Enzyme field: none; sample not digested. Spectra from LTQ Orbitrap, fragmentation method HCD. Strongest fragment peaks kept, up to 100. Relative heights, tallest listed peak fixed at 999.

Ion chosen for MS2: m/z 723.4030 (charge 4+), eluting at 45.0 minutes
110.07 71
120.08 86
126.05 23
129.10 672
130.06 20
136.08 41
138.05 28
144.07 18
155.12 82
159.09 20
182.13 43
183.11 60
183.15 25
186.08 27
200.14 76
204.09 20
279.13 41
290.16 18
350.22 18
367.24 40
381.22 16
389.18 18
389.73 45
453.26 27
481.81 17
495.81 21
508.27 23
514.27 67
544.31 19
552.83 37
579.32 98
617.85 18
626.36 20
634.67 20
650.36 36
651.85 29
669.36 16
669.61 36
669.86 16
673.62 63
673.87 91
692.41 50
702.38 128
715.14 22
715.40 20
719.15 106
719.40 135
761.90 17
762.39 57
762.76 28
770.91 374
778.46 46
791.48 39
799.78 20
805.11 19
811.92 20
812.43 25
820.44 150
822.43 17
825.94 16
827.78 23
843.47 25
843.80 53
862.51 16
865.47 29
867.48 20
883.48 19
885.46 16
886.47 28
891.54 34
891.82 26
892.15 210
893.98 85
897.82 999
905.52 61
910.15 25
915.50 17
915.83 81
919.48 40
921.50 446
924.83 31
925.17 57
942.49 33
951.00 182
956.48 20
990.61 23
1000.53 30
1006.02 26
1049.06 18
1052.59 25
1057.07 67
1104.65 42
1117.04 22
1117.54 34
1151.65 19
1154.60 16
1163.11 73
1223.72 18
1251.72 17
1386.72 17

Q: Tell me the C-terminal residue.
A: Tyrosine [Y].

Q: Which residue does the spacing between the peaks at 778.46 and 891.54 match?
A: Observed 113.08, residue mass 113.08, matched to leucine or isoleucine (L/I).

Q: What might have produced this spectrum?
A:
* KAPIRPDIVNFVHTNLRKNNRQPY (confidence 99%)

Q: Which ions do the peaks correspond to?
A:
110.07,immonium H
120.08,immonium F
136.08,immonium Y
182.13,b2-H2O+
183.11,b2-NH3+
200.14,b2+
279.13,y2+
367.24,internal-PIR
381.22,b7-NH3++
389.18,y3-H2O+
389.73,b7++
495.81,b9++
514.27,y12+++
544.31,b10-NH3++
552.83,b10++
579.32,internal-PIRPD
617.85,b11-NH3++
626.36,b11++
651.85,y10++
673.62,y22++++
673.87,y22++++ isotope
692.41,internal-PIRPDI
702.38,y11++
719.15,precursor-NH3++++
719.40,precursor-NH3++++ isotope
761.90,y12-H2O++
762.39,y12-NH3++
770.91,y12++
778.46,b7+
811.92,y13-NH3++
820.44,y13++
827.78,y20+++
865.47,y21+++
885.46,y14-NH3++
891.54,b8+
893.98,y14++
897.82,y22+++
919.48,y7+
921.50,y23+++
942.49,y15-NH3++
951.00,y15++
990.61,b9+
1000.53,y16++
1057.07,y17++
1104.65,b10+
1154.60,y19-NH3++
1163.11,y19++
1223.72,a11+
1251.72,b11+
1386.72,y11-NH3+